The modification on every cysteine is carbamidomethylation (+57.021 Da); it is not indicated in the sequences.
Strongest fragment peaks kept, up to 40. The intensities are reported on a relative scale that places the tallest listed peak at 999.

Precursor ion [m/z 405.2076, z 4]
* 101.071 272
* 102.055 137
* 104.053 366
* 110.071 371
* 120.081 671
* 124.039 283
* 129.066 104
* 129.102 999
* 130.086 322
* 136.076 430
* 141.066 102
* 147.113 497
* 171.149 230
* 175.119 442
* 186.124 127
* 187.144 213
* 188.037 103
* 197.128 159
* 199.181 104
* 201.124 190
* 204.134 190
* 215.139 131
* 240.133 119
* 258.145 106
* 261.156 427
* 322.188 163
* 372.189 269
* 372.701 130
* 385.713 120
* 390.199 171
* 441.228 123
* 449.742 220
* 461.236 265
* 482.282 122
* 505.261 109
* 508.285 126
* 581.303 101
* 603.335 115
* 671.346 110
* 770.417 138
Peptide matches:
* KLEHYVQQMAEGGK (confidence 0.99)
PTMs: none
Calculated mass: 1616.7981 Da
From protein: Fatty acid synthase subunit alpha (cel-1, V5IMT9)
Residues: 515-528
Taxon: Neurospora crassa
Matched peaks: 129.102 (y1-H2O), 147.113 (y1), 136.076 (Imm-Y), 261.156 (y3), 110.071 (Imm-H), 104.053 (Imm-M), 130.086 (y1-NH3), 101.071 (Imm-Q), 372.189 (y4-H2O), 461.236 (y5), 449.742 (b7++), 204.134 (y2), 390.199 (y4), 770.417 (b6), 102.055 (Imm-E), 186.124 (y2-H2O), 508.285 (b4), 441.228 (b7-NH3++), 385.713 (b6++), 671.346 (b5), 505.261 (b8-NH3++)

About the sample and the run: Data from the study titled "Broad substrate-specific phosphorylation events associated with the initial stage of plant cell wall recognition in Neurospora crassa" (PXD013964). The specimen is from Neurospora crassa. Sample conditions: strain: FGSC 2489; genotype: wild type; medium: Vogel's salts, pre-grown on 2% sucrose; treatment: glucomannodextrins; dose: 2 mM; time: 2 minute. Peptides were produced with trypsin as the protease. Run on Q Exactive.